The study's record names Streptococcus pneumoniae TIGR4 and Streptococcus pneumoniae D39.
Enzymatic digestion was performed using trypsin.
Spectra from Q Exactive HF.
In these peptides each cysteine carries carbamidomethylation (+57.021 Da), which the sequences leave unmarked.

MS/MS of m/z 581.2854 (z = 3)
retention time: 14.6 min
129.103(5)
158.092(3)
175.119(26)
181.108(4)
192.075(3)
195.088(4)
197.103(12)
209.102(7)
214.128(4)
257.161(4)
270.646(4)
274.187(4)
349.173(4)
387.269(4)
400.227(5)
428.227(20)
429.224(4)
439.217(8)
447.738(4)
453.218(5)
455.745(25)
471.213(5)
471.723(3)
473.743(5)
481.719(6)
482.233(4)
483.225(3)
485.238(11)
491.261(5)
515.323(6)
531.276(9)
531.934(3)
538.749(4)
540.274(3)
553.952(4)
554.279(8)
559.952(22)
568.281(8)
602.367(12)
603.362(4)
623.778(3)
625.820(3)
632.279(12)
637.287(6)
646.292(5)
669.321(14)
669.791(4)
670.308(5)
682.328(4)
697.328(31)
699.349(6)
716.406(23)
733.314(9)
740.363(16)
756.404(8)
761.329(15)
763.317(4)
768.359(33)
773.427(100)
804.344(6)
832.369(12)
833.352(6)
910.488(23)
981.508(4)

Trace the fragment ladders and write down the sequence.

The precursor m/z of 581.2854 at charge 3+ translates to a neutral mass of 1740.834 Da.

y series, C-terminal end first, starting from the mass of water plus a proton (19.018):
y1 175.119: +156.101 = R
y2 274.187: +99.068 = V
y3 387.269: +113.082 = L/I
y4 515.323: +128.054 = Q
y5 602.367: +87.044 = S
y6 716.406: +114.039 = N
y7 773.427: +57.021 = G
y8 910.488: +137.061 = H
y9 981.508: +71.020 = A
From the final y ion to the full peptide (MH+): 760.33 = a gap, left open

b series | from N-terminus | start H+ (1.007):
b2 214.128: +213.121 = a gap, perhaps G + R, or N + V
b4 428.227: +214.099 = a gap, perhaps D + V
b5 485.238: +57.011 = G
b6 632.279: +147.041 = M(+15.99)
b7 761.329: +129.050 = E
b8 832.369: +71.040 = A

Combined: (213.121 Da)(214.099 Da)GM(ox)EAHGNSQLVR. These steps give only the mass of each gap. Mass does not tell L from I, so L stands for either.

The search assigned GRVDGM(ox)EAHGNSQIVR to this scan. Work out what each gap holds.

213.121: GR, 213.123 by calculation
214.099: VD, 214.095 by calculation
The peptide's calculated mass is 1740.833 Da.

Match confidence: 0.99
Assigned peaks: 773.427 -> y7; 768.359 -> b8-CH4SO; 697.328 -> b7-CH4SO; 175.119 -> y1; 455.745 -> y8²⁺; 716.406 -> y6; 910.488 -> y8; 559.952 -> p-CH4SO³⁺; 428.227 -> b4; 761.329 -> b7; 197.103 -> b2-NH3; 602.367 -> y5; 632.279 -> b6; 832.369 -> b8; 485.238 -> b5; 756.404 -> y7-NH3; 568.281 -> b6-CH4SO; 209.102 -> internal AH; 515.323 -> y4; 491.261 -> y9²⁺; 400.227 -> a4; 387.269 -> y3; 195.088 -> internal HG; 214.128 -> b2; 274.187 -> y2; 257.161 -> y2-NH3; 981.508 -> y9; 181.108 -> internal AH-CO; 669.791 -> b13-NH3²⁺; 158.092 -> y1-NH3